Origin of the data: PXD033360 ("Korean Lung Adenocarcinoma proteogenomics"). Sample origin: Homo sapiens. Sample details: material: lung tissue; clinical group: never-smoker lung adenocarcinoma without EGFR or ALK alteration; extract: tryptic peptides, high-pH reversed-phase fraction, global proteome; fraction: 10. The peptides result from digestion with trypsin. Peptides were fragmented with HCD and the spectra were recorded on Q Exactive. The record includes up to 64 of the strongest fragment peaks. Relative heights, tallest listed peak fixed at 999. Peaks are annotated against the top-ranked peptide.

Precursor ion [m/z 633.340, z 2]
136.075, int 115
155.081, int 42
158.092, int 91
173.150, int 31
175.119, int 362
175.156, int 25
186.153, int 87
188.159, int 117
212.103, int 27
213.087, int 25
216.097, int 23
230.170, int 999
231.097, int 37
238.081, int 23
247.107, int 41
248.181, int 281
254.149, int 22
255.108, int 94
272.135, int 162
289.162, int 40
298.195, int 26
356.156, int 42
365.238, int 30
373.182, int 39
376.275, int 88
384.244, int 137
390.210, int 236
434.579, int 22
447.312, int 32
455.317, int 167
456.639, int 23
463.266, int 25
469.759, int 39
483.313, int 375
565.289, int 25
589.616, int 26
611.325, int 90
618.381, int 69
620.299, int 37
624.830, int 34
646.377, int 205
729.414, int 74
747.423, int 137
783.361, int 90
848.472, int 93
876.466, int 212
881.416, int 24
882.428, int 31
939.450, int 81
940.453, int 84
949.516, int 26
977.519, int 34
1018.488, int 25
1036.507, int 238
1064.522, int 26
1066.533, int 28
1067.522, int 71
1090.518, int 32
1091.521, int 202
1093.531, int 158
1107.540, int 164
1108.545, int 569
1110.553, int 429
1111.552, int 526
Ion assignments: 175.119 -> y1 | 289.162 -> y2 | 390.210 -> y3 | 620.299 -> y5 | 783.361 -> y6 | 882.428 -> y7 | 939.450 -> y8 | 384.244 -> b2 | 483.313 -> b3 | 646.377 -> b4 | 747.423 -> b5 | 876.466 -> b6 | 977.519 -> b7 | 158.092 -> y1-NH3 | 272.135 -> y2-NH3 | 373.182 -> y3-NH3 | 729.414 -> b5-H2O | 455.317 -> a3 | 618.381 -> a4 | 848.472 -> a6 | 949.516 -> a7 | 624.830 -> prec-NH3^2+ | 136.075 -> imm Y | 230.170 -> tag ion | 940.453 -> y8 M+1
Sequences that fit:
1. (+229.16)-PGVYTETNR: 99%
PTMs: a TMT 6/10/11-plex tag on the N-terminus
Formula: C52[13C]4H89N14[15N]O18
Calculated mass: 1264.6615 Da
Bond coverage: 8 of 8
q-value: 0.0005
Protein: Sciellin (SCEL, O95171)
Organism: Homo sapiens
Neutral mass: 1264.665 Da
Residues whose order the peaks leave open: none